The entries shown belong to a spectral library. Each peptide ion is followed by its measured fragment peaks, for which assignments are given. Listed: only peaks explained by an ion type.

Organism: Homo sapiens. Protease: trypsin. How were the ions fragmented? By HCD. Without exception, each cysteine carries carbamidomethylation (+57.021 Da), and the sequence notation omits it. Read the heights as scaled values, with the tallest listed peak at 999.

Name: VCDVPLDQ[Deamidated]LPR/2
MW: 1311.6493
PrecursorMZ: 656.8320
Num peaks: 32
133.042 16 Imm-C(cam)
158.092 17 y1-NH3
175.119 111 y1
183.149 20 int(PL-CO)
211.145 22 int(PL)
232.112 59 a2
255.146 39 y2-NH3
260.107 176 b2
272.172 69 y2
276.065 202 int(CD)
326.171 41 int(PLD)
347.139 33 a3
375.134 485 b3
385.256 63 y3
420.235 46 y7++
446.207 47 a4
455.214 71 int(PLDQ[Deamidated])
474.202 17 b4
514.299 160 y4
568.300 26 int(PLDQ[Deamidated]L)
607.301 22 y10++
629.326 59 y5
647.830 22 precursor-H2O++
648.324 34 precursor-NH3++
742.411 58 y6
821.451 21 y7-H2O
822.437 18 y7-NH3
839.463 999 y7
938.532 142 y8
1053.558 238 y9
1138.547 19 b10
1213.584 48 y10
Match probability: 0.99